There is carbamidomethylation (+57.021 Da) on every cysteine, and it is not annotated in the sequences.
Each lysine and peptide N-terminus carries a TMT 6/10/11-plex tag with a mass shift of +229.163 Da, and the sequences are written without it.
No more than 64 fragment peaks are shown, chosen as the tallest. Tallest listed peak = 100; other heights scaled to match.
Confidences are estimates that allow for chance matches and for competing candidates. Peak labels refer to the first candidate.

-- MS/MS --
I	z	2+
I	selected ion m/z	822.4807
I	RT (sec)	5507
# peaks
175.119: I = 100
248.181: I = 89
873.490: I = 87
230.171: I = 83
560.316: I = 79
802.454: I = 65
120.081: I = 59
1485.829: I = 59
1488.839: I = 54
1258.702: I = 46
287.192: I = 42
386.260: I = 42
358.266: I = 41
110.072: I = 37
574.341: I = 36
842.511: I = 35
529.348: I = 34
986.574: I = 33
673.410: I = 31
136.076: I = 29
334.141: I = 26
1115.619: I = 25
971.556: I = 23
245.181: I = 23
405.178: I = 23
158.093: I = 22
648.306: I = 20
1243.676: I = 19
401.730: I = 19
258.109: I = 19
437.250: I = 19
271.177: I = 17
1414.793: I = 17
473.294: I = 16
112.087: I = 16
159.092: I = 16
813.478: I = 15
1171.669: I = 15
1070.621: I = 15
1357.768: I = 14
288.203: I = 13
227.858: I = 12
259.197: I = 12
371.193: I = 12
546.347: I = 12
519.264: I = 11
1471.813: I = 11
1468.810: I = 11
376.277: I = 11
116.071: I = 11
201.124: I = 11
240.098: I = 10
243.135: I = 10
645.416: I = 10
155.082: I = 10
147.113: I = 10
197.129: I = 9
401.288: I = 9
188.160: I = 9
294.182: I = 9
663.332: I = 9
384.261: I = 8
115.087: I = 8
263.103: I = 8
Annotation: [(175.119, "y1"), (288.203, "y2"), (401.288, "y3"), (529.348, "y4"), (842.511, "y7"), (971.556, "y8"), (1070.621, "y9"), (1171.669, "y10"), (1258.702, "y11"), (1357.768, "y12"), (287.192, "b1"), (386.260, "b2"), (473.294, "b3"), (574.341, "b4"), (673.410, "b5"), (802.454, "b6"), (873.490, "b7"), (986.574, "b8"), (1115.619, "b9"), (1243.676, "b10"), (158.093, "y1-NH3"), (271.177, "y2-NH3"), (384.261, "y3-NH3"), (259.197, "a1"), (358.266, "a2"), (546.347, "a4"), (645.416, "a5"), (813.478, "p-H2O++"), (201.124, "TV internal"), (240.098, "EQ-H2O internal"), (243.135, "IE internal"), (258.109, "EQ internal"), (371.193, "IEQ internal"), (112.087, "immonium R-NH3"), (230.171, "whole tag")]
Ranking:
- GVSTVEAIEQLLR 99%
PTMs: only the fixed ones
Formula: C69[13C]4H127N18[15N]O23
Calculated mass: 1642.9457 Da
Error: +0.7 ppm
Share of listed intensity explained: 59%
Cleavages seen: 12 of 12
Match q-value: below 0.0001
Protein's organism: Drosophila melanogaster

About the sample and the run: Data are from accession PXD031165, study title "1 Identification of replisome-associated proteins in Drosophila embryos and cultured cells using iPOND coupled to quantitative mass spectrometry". Sample from Drosophila melanogaster. Sample details: extract: iPOND streptavidin pull-down of EdU-labelled nascent chromatin; multiplexed conditions: EdU pulse and thymidine chase replicates. The digestion used trypsin. Peptides were fragmented with HCD.